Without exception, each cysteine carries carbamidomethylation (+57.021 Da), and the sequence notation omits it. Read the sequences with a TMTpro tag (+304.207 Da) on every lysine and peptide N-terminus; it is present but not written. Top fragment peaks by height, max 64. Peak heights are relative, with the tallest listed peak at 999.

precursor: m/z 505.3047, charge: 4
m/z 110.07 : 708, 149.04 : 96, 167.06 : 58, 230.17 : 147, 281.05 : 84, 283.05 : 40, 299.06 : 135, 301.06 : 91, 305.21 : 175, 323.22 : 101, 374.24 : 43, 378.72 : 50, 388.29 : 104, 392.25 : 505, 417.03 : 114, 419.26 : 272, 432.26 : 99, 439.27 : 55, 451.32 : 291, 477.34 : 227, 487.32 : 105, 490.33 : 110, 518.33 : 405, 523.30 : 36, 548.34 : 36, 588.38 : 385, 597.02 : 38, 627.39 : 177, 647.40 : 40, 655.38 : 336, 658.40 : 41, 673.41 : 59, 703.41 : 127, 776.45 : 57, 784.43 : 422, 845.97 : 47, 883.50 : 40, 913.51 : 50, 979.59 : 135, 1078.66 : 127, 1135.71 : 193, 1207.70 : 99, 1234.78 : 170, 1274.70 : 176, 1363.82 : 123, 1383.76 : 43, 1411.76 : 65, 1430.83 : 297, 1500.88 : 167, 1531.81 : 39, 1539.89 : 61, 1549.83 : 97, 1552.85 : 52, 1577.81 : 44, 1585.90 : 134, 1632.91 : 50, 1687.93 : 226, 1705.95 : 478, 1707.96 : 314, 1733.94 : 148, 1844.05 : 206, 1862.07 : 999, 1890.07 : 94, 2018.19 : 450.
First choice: NVHEVKDHK
Confidence in the match: 99%
PTMs: only the fixed ones
Calculated monoisotopic mass: 2017.1890 Da
Cleavages seen: 8 of 8
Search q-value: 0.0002
From protein: Protein kinase C alpha type (Prkca, P05696)
Species: Rattus norvegicus
Measured neutral mass: 2017.190 Da
Order not fixed by the main ion series: none
Fragment assignments: 110.07 is Imm-H | 305.21 is whole tag | 419.26 is b(1) | 439.27 is b(6) 3+ | 451.32 is y(1) | 490.33 is a(2) | 518.33 is b(2) | 523.30 is b(8) 3+ | 548.34 is internal KD | 588.38 is y(2) | 627.39 is a(3) | 647.40 is internal VKD | 655.38 is b(3) | 658.40 is b(6) 2+ | 673.41 is y(6)-H2O 2+ | 703.41 is y(3) | 776.45 is internal EVKD | 784.43 is b(4) | 883.50 is b(5) | 1135.71 is y(4) | 1234.78 is y(5) | 1363.82 is y(6) | 1430.83 is b(7) | 1500.88 is y(7) | 2018.19 is parent

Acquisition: The biological material was derived from Rattus norvegicus. Sample conditions: material: hippocampus; time: young adult (8 weeks old at start); tmt mix: ethanol gavage and water gavage rats; fraction: 5. The protease here was trypsin. Source instrument: Q Exactive HF.